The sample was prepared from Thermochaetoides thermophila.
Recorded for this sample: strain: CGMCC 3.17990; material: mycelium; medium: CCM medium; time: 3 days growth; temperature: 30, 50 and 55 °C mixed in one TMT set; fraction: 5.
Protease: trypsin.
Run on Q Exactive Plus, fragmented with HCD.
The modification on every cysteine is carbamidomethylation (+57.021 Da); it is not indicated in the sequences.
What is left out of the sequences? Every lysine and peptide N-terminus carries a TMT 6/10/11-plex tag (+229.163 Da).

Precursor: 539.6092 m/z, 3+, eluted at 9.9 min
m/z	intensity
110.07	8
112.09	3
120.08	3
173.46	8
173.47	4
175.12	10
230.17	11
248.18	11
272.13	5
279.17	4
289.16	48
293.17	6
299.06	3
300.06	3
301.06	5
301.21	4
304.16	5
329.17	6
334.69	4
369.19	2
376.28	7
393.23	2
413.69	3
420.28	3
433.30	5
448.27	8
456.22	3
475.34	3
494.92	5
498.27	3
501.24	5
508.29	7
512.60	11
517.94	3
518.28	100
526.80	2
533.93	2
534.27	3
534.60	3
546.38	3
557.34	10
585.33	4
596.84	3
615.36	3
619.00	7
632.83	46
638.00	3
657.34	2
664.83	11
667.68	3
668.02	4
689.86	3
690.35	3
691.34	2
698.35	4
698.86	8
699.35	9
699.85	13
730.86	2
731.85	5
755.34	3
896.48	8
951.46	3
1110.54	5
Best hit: AFHM[Oxidation]LDRPDNR
P(correct): 99%
Calculated mass: 1615.8092 Da
Error: -2.1 ppm
Intensity explained: 54%
Bond coverage: 7 of 10
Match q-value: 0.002
Protein: Uncharacterized protein (CTHT_0020030, G0S382)
Measured neutral mass: 1615.806 Da
Order taken from the database: M4-D6, P8-D9
Annotated peaks:
110.07  imm. H
112.09  imm. R-NH3
120.08  imm. F
175.12  y1
230.17  cleaved tag
272.13  y2-NH3
289.16  y2
293.17  b3^2+
301.21  b1
329.17  y5^2+
369.19  internal DRP
420.28  a2
448.27  b2
501.24  y4
518.28  p-CH4SO^3+
533.93  p-NH3^3+
534.27  p-NH3^3+ 13C
534.60  p-NH3^3+ 13C2
557.34  a3
585.33  b3
657.34  y5
664.83  b9^2+
755.34  y6-NH3
896.48  b6-CH4SO